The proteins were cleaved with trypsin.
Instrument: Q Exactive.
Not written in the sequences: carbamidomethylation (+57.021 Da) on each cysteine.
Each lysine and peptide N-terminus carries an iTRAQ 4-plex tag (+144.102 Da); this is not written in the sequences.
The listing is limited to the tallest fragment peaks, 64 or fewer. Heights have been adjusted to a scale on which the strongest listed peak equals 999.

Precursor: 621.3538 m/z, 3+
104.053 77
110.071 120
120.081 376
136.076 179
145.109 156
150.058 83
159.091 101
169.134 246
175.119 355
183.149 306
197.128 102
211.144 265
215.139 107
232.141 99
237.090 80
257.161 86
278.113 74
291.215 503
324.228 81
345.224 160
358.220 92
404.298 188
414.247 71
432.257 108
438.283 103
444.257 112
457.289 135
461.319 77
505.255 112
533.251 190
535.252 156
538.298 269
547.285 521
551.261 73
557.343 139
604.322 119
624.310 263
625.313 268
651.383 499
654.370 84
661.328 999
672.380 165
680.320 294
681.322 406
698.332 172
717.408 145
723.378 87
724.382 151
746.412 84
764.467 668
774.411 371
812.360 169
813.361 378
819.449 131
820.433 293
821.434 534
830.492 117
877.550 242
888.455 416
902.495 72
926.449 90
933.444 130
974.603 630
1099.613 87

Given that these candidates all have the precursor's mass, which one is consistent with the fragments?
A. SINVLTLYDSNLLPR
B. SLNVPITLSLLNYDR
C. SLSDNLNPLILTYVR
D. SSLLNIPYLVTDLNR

SLSDNLNPLILTYVR, candidate C. Matched b and y fragment ions: 3 for A, 3 for B, 13 for C and 3 for D.

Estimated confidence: 99%
Ions assigned: 661.328 = b5, 764.467 = y6, 974.603 = y8, 547.285 = b4, 651.383 = y5, 888.455 = b7, 774.411 = b6, 175.119 = y1, 183.149 = int PL-CO, 538.298 = y4, 211.144 = int PL, 877.550 = y7, 136.076 = imm(Y), 345.224 = b2, 145.109 = tag ion, 432.257 = b3, 215.139 = int LT, 197.128 = int LT-H2O, 232.141 = b1, 257.161 = y2-NH3, 746.412 = a6, 324.228 = int PLI, 414.247 = b3-H2O